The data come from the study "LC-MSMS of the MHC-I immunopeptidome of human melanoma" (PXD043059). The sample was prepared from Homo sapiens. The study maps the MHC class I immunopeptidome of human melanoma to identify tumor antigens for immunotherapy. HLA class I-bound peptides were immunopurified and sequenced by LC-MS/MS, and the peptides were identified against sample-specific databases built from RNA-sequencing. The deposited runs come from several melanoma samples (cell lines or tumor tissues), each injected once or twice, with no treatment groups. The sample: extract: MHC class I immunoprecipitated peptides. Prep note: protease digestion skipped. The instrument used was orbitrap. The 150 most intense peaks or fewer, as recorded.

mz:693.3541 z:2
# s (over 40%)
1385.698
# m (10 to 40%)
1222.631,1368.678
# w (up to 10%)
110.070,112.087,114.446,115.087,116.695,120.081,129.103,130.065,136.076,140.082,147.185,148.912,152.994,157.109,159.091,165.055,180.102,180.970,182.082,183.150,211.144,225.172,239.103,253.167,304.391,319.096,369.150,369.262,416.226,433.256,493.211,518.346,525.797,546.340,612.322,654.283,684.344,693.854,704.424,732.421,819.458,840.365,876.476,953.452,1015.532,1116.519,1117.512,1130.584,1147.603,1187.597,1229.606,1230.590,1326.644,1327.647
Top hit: RLYIWSGRDGY
Confidence: 0.99
Modifications: none
Elemental formula: C64H92N18O17
Calculated monoisotopic mass: 1384.6888 Da
Precursor error: +3.5 ppm
Share of listed intensity explained: 68%
Bond coverage: 9 of 10
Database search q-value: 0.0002
Stretches of unproven order: R8-D9
Peak assignments: imm. R-17 (112.09), imm. Y (136.08), imm. W (159.09), y1 (182.08), y2 (239.10), b2-17 (253.17), b3-17 (416.23), b3 (433.26), y4-17 (493.21), a4 (518.35), b4 (546.34), y6 (654.28), precursor-18(2+) (684.34), a5 (704.42), b5 (732.42), b6 (819.46), y7 (840.37), b7 (876.48), y8 (953.45), y9 (1116.52), b9-17 (1130.58), b9 (1147.60), b10-17 (1187.60), y10 (1229.61), precursor (1385.70)